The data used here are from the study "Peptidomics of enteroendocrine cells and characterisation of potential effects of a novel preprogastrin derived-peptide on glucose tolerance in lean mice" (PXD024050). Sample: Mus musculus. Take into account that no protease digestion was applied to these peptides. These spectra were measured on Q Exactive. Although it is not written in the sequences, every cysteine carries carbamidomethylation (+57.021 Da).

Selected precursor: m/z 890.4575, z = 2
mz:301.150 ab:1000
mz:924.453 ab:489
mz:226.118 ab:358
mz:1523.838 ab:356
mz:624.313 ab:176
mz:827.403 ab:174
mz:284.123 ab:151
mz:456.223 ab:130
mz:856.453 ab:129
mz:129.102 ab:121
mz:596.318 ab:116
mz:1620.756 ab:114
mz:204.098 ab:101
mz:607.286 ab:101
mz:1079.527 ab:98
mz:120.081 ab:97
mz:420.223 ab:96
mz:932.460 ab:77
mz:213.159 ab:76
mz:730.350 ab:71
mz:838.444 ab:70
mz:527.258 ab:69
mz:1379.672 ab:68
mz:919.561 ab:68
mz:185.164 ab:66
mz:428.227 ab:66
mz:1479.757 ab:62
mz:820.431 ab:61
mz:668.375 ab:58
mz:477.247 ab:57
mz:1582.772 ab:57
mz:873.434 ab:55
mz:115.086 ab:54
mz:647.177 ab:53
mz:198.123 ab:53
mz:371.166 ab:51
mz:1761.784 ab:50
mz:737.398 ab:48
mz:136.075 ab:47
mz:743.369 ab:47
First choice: IVSTPPGGFPPPQGFPQG, probability 90%
PTMs: none
Elemental formula: C84H122N20O23
Theoretical neutral mass: 1778.8992 Da
Precursor error: +0.7 ppm
Explained intensity: 67%
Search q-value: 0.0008
From protein: DAZ-associated protein 1 (Dazap1, Q9JII5)
Taxon: Mus musculus
Marked peaks: imm. F 120.081 | a2 185.164 | int. PQ-CO 198.123 | y2 204.098 | b2 213.159 | int. PQ 226.118 | y3-NH3 284.123 | y3 301.150 | int. PPPQ 420.223 | int. PPGGF 456.223 | int. PPPQG 477.247 | int. PPQGF 527.258 | int. PPPQGF 624.313 | y7 730.350 | y8 827.403 | b9-H2O 838.444 | b9 856.453 | y9 924.453 | y14 1379.672 | b15 1479.757